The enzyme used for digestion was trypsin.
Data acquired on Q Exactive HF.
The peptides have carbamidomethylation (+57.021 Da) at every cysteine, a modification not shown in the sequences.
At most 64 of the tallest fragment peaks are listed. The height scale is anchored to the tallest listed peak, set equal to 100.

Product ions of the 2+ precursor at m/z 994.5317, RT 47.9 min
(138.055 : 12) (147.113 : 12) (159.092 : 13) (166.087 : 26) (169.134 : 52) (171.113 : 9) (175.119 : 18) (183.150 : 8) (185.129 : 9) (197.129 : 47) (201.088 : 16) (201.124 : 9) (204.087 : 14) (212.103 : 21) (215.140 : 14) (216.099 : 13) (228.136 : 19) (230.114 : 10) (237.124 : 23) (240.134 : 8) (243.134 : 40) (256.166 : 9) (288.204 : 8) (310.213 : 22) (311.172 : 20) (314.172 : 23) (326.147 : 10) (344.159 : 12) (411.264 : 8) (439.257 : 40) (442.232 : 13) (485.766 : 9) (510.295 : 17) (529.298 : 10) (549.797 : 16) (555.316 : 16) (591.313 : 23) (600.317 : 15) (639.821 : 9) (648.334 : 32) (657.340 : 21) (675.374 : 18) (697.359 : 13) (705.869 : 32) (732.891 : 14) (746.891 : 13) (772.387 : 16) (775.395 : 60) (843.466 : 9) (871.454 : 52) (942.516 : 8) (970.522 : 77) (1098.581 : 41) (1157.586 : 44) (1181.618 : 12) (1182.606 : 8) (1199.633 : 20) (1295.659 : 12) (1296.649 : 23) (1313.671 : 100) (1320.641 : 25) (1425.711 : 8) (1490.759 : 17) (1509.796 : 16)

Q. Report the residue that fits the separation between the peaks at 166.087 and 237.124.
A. They sit 71.037 apart, and that matches alanine (A) (residue mass 71.037).

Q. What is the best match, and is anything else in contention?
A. KGTLEDQVVQTNPVLEAF (very strong)

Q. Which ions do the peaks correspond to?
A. {"b12": 1313.67, "b9": 970.52, "internal PV-CO": 169.13, "b8": 871.45, "internal PV": 197.13, "b10": 1098.58, "internal PVLE": 439.26, "internal LE": 243.13, "b13 2+": 705.87, "b12-H2O 2+": 648.33, "y1": 166.09, "b12-NH3": 1296.65, "y2": 237.12, "b11-H2O 2+": 591.31, "internal LEA": 314.17, "internal PVL": 310.21, "b12 2+": 657.34, "internal NP": 212.10, "b11": 1199.63, "internal NPV": 311.17, "internal QV": 228.14, "y6": 675.37, "internal PVLEA": 510.30, "internal EA": 201.09, "b7": 772.39, "b14": 1509.80, "b10 2+": 549.80, "b11 2+": 600.32, "internal TL": 215.14, "b13-NH3 2+": 697.36, "b14-NH3 2+": 746.89, "internal TN": 216.10, "internal DQVV": 442.23, "internal QTN": 344.16, "b12-H2O": 1295.66, "b11-H2O": 1181.62, "internal QT": 230.11, "internal QTN-H2O": 326.15, "b5": 529.30, "b9 2+": 485.77, "b11-NH3": 1182.61}

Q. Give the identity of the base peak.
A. m/z 1313.671 corresponds to b12, i.e. the first 12 residues (KGTLEDQVVQTN), charge 1+.